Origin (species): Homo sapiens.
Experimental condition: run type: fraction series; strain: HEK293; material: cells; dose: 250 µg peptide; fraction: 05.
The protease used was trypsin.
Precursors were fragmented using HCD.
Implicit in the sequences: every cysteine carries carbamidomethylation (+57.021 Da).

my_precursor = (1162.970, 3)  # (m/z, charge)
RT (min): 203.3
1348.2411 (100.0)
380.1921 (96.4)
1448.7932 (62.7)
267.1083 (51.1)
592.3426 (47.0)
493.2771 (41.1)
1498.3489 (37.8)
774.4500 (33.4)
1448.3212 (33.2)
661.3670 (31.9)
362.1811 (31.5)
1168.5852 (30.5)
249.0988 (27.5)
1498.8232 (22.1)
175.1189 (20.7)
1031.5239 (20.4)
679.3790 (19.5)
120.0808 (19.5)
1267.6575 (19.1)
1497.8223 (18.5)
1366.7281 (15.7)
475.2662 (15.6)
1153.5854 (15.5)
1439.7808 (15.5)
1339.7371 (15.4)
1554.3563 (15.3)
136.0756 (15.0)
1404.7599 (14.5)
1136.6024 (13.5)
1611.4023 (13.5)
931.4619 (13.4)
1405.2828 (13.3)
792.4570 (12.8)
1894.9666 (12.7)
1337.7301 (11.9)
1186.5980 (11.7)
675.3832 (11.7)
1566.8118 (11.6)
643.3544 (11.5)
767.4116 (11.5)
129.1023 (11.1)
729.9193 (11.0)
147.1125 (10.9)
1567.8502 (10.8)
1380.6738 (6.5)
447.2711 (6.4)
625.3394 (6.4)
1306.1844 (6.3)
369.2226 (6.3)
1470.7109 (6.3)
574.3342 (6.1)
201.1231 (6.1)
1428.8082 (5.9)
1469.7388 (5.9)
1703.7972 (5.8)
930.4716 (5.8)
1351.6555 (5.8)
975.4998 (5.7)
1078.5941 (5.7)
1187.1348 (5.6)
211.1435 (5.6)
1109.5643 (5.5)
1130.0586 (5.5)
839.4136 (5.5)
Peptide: EHLLVSIPLLINHLQAESIVVHTYAAHALER
Estimated confidence: near certain, 99%
Molecular formula: C159H256N44O44
Monoisotopic mass: 3485.9147 Da
Protein match: Exportin-2 (CSE1L, P55060)
Protein positions: 498-528
Protein's organism: Homo sapiens
Measured neutral mass: 3485.888 Da
Annotation: [(175.1189, "y1"), (625.3394, "y5"), (767.4116, "y7"), (930.4716, "y8"), (1031.5239, "y9"), (1168.5852, "y10"), (1267.6575, "y11"), (1366.7281, "y12"), (1566.8118, "y14"), (1894.9666, "y17"), (1348.2411, "y24++"), (1404.7599, "y25++"), (1497.8223, "y27++"), (1554.3563, "y28++"), (267.1083, "b2"), (380.1921, "b3"), (493.2771, "b4"), (592.3426, "b5"), (679.3790, "b6"), (792.4570, "b7"), (1339.7371, "y24-NH3++"), (1439.7808, "y26-NH3++"), (249.0988, "b2-H2O"), (362.1811, "b3-H2O"), (475.2662, "b4-H2O"), (574.3342, "b5-H2O"), (661.3670, "b6-H2O"), (774.4500, "b7-H2O"), (201.1231, "internal SI"), (211.1435, "internal IP"), (136.0756, "imm. Y")]